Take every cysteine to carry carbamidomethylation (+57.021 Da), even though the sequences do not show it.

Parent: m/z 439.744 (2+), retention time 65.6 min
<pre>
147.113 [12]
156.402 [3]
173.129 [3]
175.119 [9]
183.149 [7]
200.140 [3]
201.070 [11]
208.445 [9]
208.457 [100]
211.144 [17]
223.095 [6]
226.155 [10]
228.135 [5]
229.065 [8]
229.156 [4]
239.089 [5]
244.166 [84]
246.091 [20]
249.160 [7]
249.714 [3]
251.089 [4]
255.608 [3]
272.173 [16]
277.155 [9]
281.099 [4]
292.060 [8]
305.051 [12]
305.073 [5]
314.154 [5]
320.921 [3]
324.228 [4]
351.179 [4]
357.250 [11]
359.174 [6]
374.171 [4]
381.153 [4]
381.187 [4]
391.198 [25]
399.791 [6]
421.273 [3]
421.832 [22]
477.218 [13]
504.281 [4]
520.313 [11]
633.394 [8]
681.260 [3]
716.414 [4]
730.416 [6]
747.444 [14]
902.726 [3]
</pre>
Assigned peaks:
147.113: y1
244.166: y2
357.250: y3
520.313: y4
633.394: y5
747.444: y6
246.091: b2
359.174: b3
226.155: y2-H2O
730.416: y6-NH3
229.065: b2-NH3
391.198: internal NLY
504.281: internal NLYI
Sequences that fit:
- MNLYIPK, very strong
PTMs: none | Explained intensity: 40% | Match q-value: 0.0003 | From protein: Corticosteroid-binding globulin (Serpina6, Q06770) | Position in protein: 290-296 | Taxon: Mus musculus | Observed mass: 877.473 Da

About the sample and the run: The sample was taken from Mus musculus. The sample: material: cerebrospinal fluid. The enzyme used for digestion was trypsin. These are HCD spectra acquired on Q Exactive HF.